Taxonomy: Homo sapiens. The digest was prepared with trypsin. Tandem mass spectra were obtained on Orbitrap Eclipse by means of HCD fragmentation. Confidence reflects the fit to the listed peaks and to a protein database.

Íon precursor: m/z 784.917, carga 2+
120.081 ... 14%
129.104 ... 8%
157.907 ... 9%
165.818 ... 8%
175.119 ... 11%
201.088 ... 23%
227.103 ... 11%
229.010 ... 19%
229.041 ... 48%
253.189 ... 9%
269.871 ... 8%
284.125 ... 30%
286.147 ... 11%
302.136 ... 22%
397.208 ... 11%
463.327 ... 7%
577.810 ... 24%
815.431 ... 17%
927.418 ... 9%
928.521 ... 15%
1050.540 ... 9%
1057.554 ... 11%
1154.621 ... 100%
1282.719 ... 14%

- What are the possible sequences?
  AETLPEIEAQLAQR, probability 99%

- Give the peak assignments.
  y1+ at 175.119; y7+ at 815.431; y8+ at 928.521; y9+ at 1057.554; y10+ at 1154.621; y10++ at 577.810; b2+ at 201.088; b3+ at 302.136; y2-NH3+ at 286.147; b3-H2O+ at 284.125; b4-H2O+ at 397.208; internal PE at 227.103

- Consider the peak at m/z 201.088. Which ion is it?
  m/z 201.088 is assigned as b2+, that is, the first 2 residues (AE), charge 1+.